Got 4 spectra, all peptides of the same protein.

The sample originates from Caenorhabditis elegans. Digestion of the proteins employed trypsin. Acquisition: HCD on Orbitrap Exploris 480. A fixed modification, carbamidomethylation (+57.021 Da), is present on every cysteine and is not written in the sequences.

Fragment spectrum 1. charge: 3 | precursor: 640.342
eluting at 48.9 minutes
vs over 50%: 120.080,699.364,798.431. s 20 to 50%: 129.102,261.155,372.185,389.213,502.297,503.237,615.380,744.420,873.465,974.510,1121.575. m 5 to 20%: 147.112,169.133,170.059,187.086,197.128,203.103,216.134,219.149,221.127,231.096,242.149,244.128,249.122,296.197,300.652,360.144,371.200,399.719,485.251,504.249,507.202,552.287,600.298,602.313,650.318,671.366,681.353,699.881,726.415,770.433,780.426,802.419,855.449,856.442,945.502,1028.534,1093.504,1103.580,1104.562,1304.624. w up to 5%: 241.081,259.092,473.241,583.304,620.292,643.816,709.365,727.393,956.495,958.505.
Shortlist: {"SKTDAPVVFTEEILQNK": "very high, 99%"}
Marked peaks: 120.080 (Imm-F); 129.102 (y1-H2O); 147.112 (y1); 169.133 (int PV-CO); 197.128 (int PV); 203.103 (int TE-CO); 216.134 (b2); 221.127 (int FT-CO); 231.096 (int TE); 241.081 (int EE-H2O); 242.149 (int LQ); 244.128 (y2-NH3); 249.122 (int FT); 259.092 (int EE); 261.155 (y2); 296.197 (int PVV); 300.652 (b6^2); 371.200 (y3-H2O); 372.185 (y3-NH3); 389.213 (y3); 399.719 (b8^2); 502.297 (y4); 552.287 (y9-H2O^2); 600.298 (b6); 602.313 (y10-NH3^2); 615.380 (y5); 643.816 (b12-H2O^2); 671.366 (a7); 681.353 (b7-H2O); 699.364 (b7); 699.881 (y12-H2O^2); 709.365 (b13^2); 726.415 (y6-H2O); 727.393 (y6-NH3); 744.420 (y6); 770.433 (a8); 780.426 (b8-H2O); 798.431 (b8); 855.449 (y7-H2O); 856.442 (y7-NH3); 873.465 (y7); 945.502 (b9); 956.495 (y8-H2O); 974.510 (y8); 1028.534 (b10-H2O); 1103.580 (y9-H2O); 1104.562 (y9-NH3); 1121.575 (y9); 1304.624 (b12)

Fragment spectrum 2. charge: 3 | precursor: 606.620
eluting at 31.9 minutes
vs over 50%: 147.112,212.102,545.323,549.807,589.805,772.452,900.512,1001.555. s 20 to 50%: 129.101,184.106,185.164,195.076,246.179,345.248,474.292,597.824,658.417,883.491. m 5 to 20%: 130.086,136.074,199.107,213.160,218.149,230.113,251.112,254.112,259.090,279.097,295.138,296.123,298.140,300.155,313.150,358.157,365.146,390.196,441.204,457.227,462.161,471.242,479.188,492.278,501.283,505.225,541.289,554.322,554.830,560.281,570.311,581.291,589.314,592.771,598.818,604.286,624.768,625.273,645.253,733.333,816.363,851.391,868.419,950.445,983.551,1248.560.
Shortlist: {"IVEEVPAEAM[Oxidation]EVDGDAK": "very high, 99%"}
Marked peaks: 129.101 (y1-H2O); 130.086 (y1-NH3); 147.112 (y1); 185.164 (a2); 213.160 (b2); 218.149 (y2); 390.196 (y4); 471.242 (b4); 505.225 (y5); 570.311 (b5); 592.771 (y12-CH4SO^2); 604.286 (y6); 624.768 (y12^2); 625.273 (y12^2 isotope); 733.333 (y7)

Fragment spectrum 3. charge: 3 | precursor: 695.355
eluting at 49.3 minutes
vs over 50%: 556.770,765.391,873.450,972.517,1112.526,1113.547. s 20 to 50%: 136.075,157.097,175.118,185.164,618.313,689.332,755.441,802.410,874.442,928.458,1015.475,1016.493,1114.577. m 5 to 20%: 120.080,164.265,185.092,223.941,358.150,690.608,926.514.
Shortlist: {"KVSDCVLAVPSYFTDVQR": "very high, 99%"}
Marked peaks: 120.080 (Imm-F); 136.075 (Imm-Y); 157.097 (int PS-CO); 175.118 (y1); 185.092 (int PS); 556.770 (y9^2); 618.313 (y5); 689.332 (b6); 765.391 (y6); 802.410 (b7); 873.450 (b8); 928.458 (y7); 972.517 (b9); 1015.475 (y8); 1112.526 (y9)

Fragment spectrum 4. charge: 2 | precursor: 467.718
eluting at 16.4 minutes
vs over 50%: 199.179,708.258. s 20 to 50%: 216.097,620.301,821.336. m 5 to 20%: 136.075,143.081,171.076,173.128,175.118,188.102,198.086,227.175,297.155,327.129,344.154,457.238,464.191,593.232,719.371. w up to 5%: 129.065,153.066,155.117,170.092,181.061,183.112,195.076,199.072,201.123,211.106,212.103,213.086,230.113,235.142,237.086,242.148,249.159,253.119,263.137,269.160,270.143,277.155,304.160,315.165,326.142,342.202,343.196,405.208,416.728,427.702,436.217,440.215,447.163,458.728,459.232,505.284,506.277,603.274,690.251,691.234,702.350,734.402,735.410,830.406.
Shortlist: {"LLDECER": "very high, 99%"}
Marked peaks: 175.118 (y1); 199.179 (a2); 227.175 (b2); 304.160 (y2); 342.202 (b3); 447.163 (y3-NH3); 464.191 (y3); 593.232 (y4); 690.251 (y5-H2O); 691.234 (y5-NH3); 708.258 (y5); 821.336 (y6)

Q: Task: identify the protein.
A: Heat shock protein 110 (hsp-110, Q05036).

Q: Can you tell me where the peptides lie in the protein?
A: KVSDCVLAVPSYFTDVQR (138-155), LLDECER (268-274), IVEEVPAEAMEVDGDAK (504-520), SKTDAPVVFTEEILQNK (715-731).

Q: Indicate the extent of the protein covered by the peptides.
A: They cover 8% of the protein, 59 of its 776 residues.